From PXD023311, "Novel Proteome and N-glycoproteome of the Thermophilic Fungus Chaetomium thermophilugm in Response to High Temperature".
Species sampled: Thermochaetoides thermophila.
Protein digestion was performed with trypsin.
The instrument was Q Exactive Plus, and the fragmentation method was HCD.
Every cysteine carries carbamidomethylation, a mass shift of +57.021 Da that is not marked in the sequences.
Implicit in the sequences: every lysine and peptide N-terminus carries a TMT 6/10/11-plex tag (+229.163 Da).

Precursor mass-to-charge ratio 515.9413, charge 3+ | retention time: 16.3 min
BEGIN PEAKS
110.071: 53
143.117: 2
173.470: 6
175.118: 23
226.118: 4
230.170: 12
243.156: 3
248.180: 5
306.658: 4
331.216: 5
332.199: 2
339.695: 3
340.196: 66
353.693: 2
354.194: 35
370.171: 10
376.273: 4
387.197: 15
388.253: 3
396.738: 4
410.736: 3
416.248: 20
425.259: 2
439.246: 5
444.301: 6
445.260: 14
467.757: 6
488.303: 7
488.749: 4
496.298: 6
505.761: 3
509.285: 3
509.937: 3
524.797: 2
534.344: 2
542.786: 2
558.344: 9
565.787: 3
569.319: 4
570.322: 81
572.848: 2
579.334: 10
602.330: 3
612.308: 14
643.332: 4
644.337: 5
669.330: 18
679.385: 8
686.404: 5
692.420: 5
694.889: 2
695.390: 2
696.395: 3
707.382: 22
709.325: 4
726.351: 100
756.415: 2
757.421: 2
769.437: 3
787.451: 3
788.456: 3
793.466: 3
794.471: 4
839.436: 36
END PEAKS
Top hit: WPGHLGGPQPDR
Certainty: confident
Formula: C67[13C]4H105N20[15N]O18
Explained intensity: 68%
Backbone bonds with an ion: 8 of 11
Protein's organism: Chaetomium thermophilum
Precursor neutral mass: 1544.802 Da
Stretches of unproven order: P2-G3, P8-Q9, P10-D11
Fragment annotation: 110.07 Imm-H, 175.12 y1, 226.12 internal PQ, 230.17 intact tag, 306.66 y5²⁺, 354.19 b4²⁺, 370.17 y3-NH3, 387.20 y3, 388.25 a1, 410.74 b5²⁺, 416.25 b1, 439.25 b6²⁺, 467.76 b7²⁺, 488.75 y9²⁺, 509.94 precursor-H2O³⁺, 565.79 y11²⁺, 570.32 b3, 612.31 y5, 669.33 y6, 679.39 a4, 707.38 b4, 709.33 y7-NH3, 726.35 y7, 839.44 y8
Probably mixed in: TLNQTLM(ox)AHIR (3+, m/z 514.96): 425.26 y3, 444.30 b2, 496.30 y4, 558.34 b3, 643.33 y5, 686.40 b4, 756.42 y6, 787.45 b5